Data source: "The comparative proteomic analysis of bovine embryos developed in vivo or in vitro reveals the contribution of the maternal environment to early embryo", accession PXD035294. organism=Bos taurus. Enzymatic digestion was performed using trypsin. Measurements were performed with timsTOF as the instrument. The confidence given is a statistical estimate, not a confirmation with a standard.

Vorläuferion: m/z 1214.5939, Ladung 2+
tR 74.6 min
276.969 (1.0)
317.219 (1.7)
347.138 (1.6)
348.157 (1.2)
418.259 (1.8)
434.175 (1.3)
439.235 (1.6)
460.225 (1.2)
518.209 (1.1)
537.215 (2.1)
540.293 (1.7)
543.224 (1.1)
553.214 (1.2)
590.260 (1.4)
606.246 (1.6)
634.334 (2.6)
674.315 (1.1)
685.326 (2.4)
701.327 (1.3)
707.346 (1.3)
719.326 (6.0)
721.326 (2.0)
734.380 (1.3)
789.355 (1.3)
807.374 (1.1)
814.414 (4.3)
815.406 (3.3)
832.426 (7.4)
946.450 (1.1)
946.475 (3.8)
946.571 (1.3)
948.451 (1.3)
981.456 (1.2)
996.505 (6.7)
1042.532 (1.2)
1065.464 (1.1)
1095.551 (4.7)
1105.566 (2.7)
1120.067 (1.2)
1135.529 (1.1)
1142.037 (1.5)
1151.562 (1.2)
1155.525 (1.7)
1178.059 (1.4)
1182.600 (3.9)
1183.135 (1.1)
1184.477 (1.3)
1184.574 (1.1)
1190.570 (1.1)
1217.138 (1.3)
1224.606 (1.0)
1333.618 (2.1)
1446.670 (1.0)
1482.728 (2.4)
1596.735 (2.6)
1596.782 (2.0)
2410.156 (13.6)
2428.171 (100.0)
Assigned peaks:
- y3 +AVK, 317.219
- y4 +T, 418.259
- y6 +SE, 634.334
- y9 +TFN, 996.505
- y10 +V, 1095.551
- y14, 1482.728
- y15 +N, 1596.782
- y21(2+), 1105.566
- b3 +AM[Oxidation]Q, 347.138
- b4 +S, 434.175
- b6 +TA, 606.246
- b7 +L, 719.326
- b8 +I, 832.426
- b9 +N, 946.475
- b13, 1333.618
- b7-H2O, 701.327
- b8-H2O, 814.414
- b8-NH3, 815.406
- precursor-CH4SO(2+), 1182.600
Proposed sequence: AM[Oxidation]QSTALINGMAQVTFNSETAVK
ID confidence: 0.99
PTMs: oxidation on M2 | Precursor error: -1.7 ppm | Intensity explained: 27% | Bond coverage: 12 of 22 | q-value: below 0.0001 | Source protein: Complement component 5 (C5, A0A0F6QMJ3) | Protein's organism: Bos taurus | Measured neutral mass: 2427.173 Da